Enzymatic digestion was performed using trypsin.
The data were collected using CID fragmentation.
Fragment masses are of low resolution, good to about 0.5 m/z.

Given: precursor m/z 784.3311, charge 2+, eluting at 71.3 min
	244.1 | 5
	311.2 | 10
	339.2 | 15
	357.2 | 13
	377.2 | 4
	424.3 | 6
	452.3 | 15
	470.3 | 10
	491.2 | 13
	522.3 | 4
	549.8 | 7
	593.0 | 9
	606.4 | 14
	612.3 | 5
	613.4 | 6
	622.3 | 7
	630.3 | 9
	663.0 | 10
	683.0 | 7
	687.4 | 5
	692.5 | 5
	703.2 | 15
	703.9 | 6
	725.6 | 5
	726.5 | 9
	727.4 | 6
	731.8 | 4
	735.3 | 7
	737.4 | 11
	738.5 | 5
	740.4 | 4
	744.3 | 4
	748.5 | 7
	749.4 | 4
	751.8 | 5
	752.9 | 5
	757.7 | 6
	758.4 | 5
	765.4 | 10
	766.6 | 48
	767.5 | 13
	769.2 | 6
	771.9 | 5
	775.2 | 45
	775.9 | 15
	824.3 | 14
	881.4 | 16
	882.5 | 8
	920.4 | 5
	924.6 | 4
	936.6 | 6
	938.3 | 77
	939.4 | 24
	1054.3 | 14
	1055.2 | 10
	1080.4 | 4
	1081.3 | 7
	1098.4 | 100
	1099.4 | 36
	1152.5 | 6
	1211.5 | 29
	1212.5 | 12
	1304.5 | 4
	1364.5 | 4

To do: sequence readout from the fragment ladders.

Converting the precursor at m/z 784.3311 (2+) to neutral mass gives 1566.648 Da.

y ions read from the C-terminal end; the starting point is water plus a proton (19.018):
y(n) 377.2: +358.2 = an unresolved gap
y(n) 491.2: +114.0 = N
y(n) 622.3: +131.1 = M
y(n) 737.4: +115.1 = D
y(n) 824.3: +86.9 = S
y(n) 881.4: +57.1 = G
y(n) 938.3: +56.9 = G
y(n) 1098.4: +160.1 = C(+57.02)
y(n) 1211.5: +113.1 = L/I
Last y ion to MH+: 356.2 = an unresolved gap

b ladder (N-terminus first), start = proton (1.007):
b2 244.1: +243.1 = a gap (could be D + K/Q, or E + N, or G + W, or R + S, in either order)
b3 357.2: +113.1 = L/I
b4 470.3: +113.1 = L/I
b5 630.3: +160.0 = C(+57.02)
b6 687.4: +57.1 = G
b7 744.3: +56.9 = G

Putting the steps together: <gap 243.1>LLC[+57.0215]GGSDMN<gap 358.2>. This is not a full sequence. Each L may be isoleucine.

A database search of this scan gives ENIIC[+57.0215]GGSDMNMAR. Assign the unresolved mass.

The gap of 243.1 is EN, calculated 243.086.
The gap of 358.2 is MAR, calculated 358.179.
The peptide's calculated mass is 1566.659 Da.

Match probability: 0.90
Annotated peaks: 377.2 (y_3), 491.2 (y_4), 622.3 (y_5), 737.4 (y_6), 824.3 (y_7), 881.4 (y_8), 938.3 (y_9), 1098.4 (y_10), 549.8 (y_10++), 1211.5 (y_11), 606.4 (y_11++), 663.0 (y_12++), 244.1 (b_2), 357.2 (b_3), 470.3 (b_4), 630.3 (b_5), 687.4 (b_6), 744.3 (b_7), 920.4 (y_9-H2O), 1080.4 (y_10-H2O), 1081.3 (y_10-NH3), 339.2 (b_3-H2O), 452.3 (b_4-H2O), 612.3 (b_5-H2O), 613.4 (b_5-NH3), 1304.5 (b_12-H2O), 775.2 (precursor-H2O++), 738.5 (y_6 iso1), 882.5 (y_8 iso1), 939.4 (y_9 iso1), 1099.4 (y_10 iso1), 1212.5 (y_11 iso1)